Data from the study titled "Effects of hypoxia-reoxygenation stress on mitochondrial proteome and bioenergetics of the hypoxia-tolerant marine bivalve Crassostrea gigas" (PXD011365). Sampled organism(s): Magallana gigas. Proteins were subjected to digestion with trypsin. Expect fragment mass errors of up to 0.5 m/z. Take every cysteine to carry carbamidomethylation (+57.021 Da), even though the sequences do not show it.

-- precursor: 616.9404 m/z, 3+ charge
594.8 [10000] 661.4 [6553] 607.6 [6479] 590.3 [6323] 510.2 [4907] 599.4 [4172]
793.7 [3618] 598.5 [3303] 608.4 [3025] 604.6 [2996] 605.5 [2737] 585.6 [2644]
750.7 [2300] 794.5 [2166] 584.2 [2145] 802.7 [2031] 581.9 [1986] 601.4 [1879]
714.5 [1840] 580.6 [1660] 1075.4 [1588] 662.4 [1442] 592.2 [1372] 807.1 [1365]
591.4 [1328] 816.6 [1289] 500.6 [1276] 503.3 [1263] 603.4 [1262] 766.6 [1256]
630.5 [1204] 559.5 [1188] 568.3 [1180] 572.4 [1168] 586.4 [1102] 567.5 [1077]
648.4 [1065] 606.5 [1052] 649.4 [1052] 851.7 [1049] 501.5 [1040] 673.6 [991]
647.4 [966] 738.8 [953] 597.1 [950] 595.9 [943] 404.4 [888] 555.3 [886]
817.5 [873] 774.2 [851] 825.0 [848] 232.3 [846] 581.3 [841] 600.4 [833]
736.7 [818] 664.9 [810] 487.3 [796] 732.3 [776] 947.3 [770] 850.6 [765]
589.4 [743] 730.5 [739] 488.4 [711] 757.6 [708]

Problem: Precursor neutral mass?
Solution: Neutral mass: 1847.799 Da; formula: (m/z − 1.00728) × 3.

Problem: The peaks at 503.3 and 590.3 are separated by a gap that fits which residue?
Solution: Gap of 87.0 observed, consistent with residue mass 87.0 for serine (S).

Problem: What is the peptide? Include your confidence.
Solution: DEQTEEDGGNLASVEQK
Probability correct: 99%
Could also be: none in contention

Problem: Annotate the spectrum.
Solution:
y3	404.4
y4	503.3
y11(2+)	559.5
y5	590.3
y5 M+1	591.4
b11(2+)	594.8
b5	603.4
b12(2+)	630.5
y6	661.4
y6 M+1	662.4
b13-H2O(2+)	664.9
b6	732.3
y14(2+)	738.8
y7-NH3	757.6
b10	1075.4

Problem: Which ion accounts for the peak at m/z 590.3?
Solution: m/z: 590.3 | Ion: y5 | Description: the last 5 residues (SVEQK), charge 1+

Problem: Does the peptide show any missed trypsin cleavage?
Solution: None.

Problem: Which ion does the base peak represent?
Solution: m/z 594.8 is identified as b11(2+), representing the first 11 residues (DEQTEEDGGNL), charge 2+.

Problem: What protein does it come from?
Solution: TraB domain-containing protein (A0A8W8M6V3), residues 46 to 62 (not unique: other genes encoding it, 5).